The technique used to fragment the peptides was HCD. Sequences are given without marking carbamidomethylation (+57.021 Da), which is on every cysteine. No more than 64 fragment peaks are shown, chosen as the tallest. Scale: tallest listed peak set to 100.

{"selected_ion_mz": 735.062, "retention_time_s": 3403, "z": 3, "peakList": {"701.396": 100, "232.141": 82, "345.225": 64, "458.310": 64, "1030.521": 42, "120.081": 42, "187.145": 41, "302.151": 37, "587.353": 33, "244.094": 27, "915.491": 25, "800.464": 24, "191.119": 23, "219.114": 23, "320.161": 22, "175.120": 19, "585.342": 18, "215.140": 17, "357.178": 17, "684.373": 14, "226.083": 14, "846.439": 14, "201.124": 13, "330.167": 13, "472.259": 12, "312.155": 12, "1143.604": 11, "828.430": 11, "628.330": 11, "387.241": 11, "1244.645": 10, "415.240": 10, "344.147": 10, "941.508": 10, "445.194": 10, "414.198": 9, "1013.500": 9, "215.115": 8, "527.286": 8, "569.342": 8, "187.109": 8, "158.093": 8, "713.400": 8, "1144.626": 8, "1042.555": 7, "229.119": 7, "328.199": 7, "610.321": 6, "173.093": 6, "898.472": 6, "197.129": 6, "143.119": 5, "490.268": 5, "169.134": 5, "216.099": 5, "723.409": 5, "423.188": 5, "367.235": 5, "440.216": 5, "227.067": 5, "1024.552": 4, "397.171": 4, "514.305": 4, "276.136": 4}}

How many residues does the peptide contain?
20 residues long.

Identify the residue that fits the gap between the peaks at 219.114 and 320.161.
Observed 101.047, residue mass 101.048, matched to threonine (T).

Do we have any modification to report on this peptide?
No, none to report.

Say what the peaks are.
mz,ion
701.396,y6
232.141,y2
345.225,y3
458.310,y4
1030.521,y9
120.081,imm F
187.145,int TI-CO
302.151,b3-H2O
587.353,y5
244.094,int QD
915.491,y8
800.464,y7
191.119,a2
219.114,b2
320.161,b3
175.120,y1
585.342,b6-H2O
215.140,int TI
357.178,int LQD
684.373,y6-NH3
846.439,b8
201.124,int DI-CO
330.167,int DIT
472.259,b5-H2O
312.155,int DIT-H2O
1143.604,y10
828.430,b8-H2O
1244.645,y11
415.240,b4-H2O
344.147,int LDD
941.508,b9-H2O
445.194,int TLDD
414.198,int GLQD
1013.500,y9-NH3
215.115,y2-NH3
569.342,y5-H2O
158.093,y1-NH3
713.400,b7-H2O
1042.555,b10-H2O
229.119,int DI
328.199,y3-NH3
173.093,int AT
898.472,y8-NH3
197.129,int TI-H2O
490.268,b5
216.099,int QD-CO

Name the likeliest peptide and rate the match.
FATIGLQDITLDDVNEIIGR
Confidence in the match: high, 99%
Also possible: none

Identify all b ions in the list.
b2, b3, b5 and b8.

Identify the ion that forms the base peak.
Identity of m/z 701.396: y6 - the last 6 residues (NEIIGR), charge 1+.

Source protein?
Nuclear factor of activated T-cells, cytoplasmic 3 (NFATC3, Q12968), residues 1023 to 1042.

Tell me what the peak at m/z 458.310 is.
m/z 458.310 corresponds to y4, i.e. the last 4 residues (IIGR), charge 1+.